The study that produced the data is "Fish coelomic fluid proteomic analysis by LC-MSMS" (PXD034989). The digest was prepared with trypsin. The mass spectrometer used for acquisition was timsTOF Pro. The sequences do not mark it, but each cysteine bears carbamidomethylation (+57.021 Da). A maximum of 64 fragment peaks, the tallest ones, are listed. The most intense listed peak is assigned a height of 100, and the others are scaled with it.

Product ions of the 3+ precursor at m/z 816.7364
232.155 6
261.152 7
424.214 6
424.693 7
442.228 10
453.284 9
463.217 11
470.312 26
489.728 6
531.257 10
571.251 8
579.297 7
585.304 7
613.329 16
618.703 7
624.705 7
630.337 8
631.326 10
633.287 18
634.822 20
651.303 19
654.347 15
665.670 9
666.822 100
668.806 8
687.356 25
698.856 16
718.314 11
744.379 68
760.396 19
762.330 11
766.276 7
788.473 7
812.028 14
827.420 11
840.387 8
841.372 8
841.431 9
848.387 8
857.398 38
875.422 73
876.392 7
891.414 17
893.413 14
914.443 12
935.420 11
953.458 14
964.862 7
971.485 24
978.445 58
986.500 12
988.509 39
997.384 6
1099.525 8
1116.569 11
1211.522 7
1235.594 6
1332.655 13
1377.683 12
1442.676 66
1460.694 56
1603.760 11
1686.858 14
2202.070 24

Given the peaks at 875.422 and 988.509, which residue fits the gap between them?
The gap is 113.087, which matches leucine or isoleucine (L/I), residue mass 113.084.

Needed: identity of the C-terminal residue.
That is arginine (R).

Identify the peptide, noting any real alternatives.
DLFSNGQLIQPSGLSM[Oxidation]GGCPVVR 0.99

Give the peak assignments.
470.312 → y4
630.337 → y5
687.356 → y6
744.379 → y7
891.414 → y8
978.445 → y9
489.728 → y9^2
1235.594 → y12
666.822 → y13^2
1460.694 → y14
1686.858 → y16
463.217 → b4
875.422 → b8
988.509 → b9
1116.569 → b10
453.284 → y4-NH3
827.420 → y8-CH4SO
914.443 → y9-CH4SO
634.822 → y13-CH4SO^2
1442.676 → y14-H2O
2202.070 → y21-H2O
971.485 → b9-NH3
442.228 → int PSGLS